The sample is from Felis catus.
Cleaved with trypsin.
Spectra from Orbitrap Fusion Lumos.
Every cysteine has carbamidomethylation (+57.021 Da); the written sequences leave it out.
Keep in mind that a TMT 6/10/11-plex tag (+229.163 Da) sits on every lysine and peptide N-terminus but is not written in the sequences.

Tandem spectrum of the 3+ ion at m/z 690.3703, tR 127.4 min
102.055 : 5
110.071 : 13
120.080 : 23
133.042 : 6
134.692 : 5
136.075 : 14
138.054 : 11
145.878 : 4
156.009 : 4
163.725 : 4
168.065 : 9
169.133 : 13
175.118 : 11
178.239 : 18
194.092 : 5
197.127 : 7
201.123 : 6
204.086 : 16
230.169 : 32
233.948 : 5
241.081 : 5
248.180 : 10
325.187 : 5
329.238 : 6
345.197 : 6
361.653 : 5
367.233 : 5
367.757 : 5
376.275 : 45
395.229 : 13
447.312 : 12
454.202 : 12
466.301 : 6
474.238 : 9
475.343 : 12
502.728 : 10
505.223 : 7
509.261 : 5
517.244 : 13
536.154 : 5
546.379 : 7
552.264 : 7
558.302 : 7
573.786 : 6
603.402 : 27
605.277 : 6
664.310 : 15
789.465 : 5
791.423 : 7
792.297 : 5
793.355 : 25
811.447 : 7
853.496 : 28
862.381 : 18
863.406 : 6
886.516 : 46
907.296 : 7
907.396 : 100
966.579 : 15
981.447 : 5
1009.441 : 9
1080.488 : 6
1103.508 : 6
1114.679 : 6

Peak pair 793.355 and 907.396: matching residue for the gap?
The observed gap, 114.041, agrees with the residue mass of asparagine (N), 114.043.

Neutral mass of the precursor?
2068.089 Da; that is (m/z − 1.00728) times 3.

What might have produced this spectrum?
DGDFENPVLYSGAVK, near certain

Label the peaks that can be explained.
m/z 376.275: y_1
m/z 475.343: y_2
m/z 546.379: y_3
m/z 603.402: y_4
m/z 853.496: y_6
m/z 966.579: y_7
m/z 345.197: b_1
m/z 517.244: b_3
m/z 664.310: b_4
m/z 793.355: b_5
m/z 907.396: b_6
m/z 1103.508: b_8
m/z 169.133: int(PV-CO)
m/z 197.127: int(PV)
m/z 102.055: Imm-E
m/z 120.080: Imm-F
m/z 136.075: Imm-Y
m/z 230.169: whole tag

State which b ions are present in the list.
b1, b3, b4, b5, b6 and b8.

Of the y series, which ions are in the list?
y1, y2, y3, y4, y6 and y7.

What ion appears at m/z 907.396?
The ion b_6 gives the peak at m/z 907.396; it corresponds to the first 6 residues (DGDFEN), charge 1+.

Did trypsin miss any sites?
Zero missed sites.